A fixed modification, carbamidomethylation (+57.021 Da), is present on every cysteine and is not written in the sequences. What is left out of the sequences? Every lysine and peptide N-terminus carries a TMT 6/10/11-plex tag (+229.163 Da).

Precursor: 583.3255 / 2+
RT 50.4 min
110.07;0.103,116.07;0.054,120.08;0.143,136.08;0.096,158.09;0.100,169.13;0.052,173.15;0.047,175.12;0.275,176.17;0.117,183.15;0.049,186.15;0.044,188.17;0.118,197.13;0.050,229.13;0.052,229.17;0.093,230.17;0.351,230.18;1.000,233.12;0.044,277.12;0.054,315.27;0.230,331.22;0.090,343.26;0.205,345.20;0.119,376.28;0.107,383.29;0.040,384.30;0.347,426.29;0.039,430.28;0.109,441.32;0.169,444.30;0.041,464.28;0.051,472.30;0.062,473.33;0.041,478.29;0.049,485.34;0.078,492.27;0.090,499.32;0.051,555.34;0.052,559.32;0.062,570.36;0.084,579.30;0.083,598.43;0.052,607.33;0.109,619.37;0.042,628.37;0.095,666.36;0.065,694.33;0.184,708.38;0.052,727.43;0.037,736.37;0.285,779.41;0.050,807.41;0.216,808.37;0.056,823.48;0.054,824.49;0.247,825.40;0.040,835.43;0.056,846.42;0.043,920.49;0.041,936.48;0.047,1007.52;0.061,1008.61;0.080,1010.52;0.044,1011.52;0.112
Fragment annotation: y1 +R = 175.12; y4 +ALA = 430.28; y5 +E = 559.32; y7 +FE = 835.43; b1 +T = 331.22; b2 +F = 478.29; b3 +E = 607.33; b4 +E = 736.37; b5 +A = 807.41; b6 +L = 920.49; y1-17 = 158.09; y2-17 = 229.13; a4 = 708.38; a5 = 779.41; imm. F = 120.08; cleaved tag = 230.17
Best candidate: TFEEALAR
Estimated confidence: almost certain
Modifications: only the fixed ones
Bond coverage: 7 of 7
Taxon: Homo sapiens
Neutral mass: 1164.636 Da

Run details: Sample species: Homo sapiens. Sample details: run type: fraction series; material: cells; fraction: 3. Digestion protease: trypsin. Fragment spectra were generated by HCD and measured on Q Exactive HF.